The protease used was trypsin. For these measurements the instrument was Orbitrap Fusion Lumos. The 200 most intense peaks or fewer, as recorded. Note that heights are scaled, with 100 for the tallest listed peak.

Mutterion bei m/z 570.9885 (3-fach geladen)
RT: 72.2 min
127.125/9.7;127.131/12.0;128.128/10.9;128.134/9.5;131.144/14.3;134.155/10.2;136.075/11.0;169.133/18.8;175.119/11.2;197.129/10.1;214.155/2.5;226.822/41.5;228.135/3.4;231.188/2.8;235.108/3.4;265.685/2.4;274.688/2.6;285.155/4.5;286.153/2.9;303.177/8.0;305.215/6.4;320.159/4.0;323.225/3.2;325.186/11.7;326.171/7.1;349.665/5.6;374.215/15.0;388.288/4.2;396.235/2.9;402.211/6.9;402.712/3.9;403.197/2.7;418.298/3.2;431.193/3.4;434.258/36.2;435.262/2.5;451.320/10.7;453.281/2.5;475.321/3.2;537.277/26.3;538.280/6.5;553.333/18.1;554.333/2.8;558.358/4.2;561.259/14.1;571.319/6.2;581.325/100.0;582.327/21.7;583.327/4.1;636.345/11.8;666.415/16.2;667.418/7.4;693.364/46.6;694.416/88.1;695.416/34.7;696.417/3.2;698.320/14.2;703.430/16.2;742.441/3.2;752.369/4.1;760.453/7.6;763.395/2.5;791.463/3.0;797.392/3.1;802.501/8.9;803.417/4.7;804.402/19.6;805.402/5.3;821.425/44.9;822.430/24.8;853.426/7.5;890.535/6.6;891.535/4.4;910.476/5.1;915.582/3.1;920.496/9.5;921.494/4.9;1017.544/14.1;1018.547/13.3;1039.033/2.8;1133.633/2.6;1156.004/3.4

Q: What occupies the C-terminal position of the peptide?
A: Arginine, written R.

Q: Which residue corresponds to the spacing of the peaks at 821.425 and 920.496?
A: That is a gap of 99.071, so it matches valine (V) (residue mass 99.068).

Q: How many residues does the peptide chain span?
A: It contains 13 residues.

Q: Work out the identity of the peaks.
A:
175.119 → y1 +R
303.177 → y3 +AG
374.215 → y4 +A
537.277 → y5 +Y
636.345 → y6 +V
693.364 → y7 +G
821.425 → y8 +Q
920.496 → y9 +V
1017.544 → y10 +P
434.258 → b1 +[+304.2071]-E
581.325 → b2 +F
694.416 → b3 +I
791.463 → b4 +P
890.535 → b5 +V
286.153 → y3-NH3
804.402 → y8-NH3
553.333 → a2
666.415 → a3
169.133 → internal PV-CO
197.129 → internal PV
228.135 → internal VQ
235.108 → internal YA
285.155 → internal VQG
320.159 → internal GVY
325.186 → internal PVQ
136.075 → Imm-Y
305.215 → intact tag
127.125 → tag reporter
127.131 → tag reporter
128.128 → tag reporter
128.134 → tag reporter
131.144 → tag reporter
134.155 → tag reporter
435.262 → b1 isotope
538.280 → y5 isotope
554.333 → a2 isotope
582.327 → b2 isotope
583.327 → b2 2nd isotope
667.418 → a3 isotope
695.416 → b3 isotope
696.417 → b3 2nd isotope
805.402 → y8-NH3 isotope
822.430 → y8 isotope
891.535 → b5 isotope
921.494 → y9 isotope
1018.547 → y10 isotope

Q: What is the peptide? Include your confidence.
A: [+304.2071]-EFIPVQGVYAAGR
How sure: 99%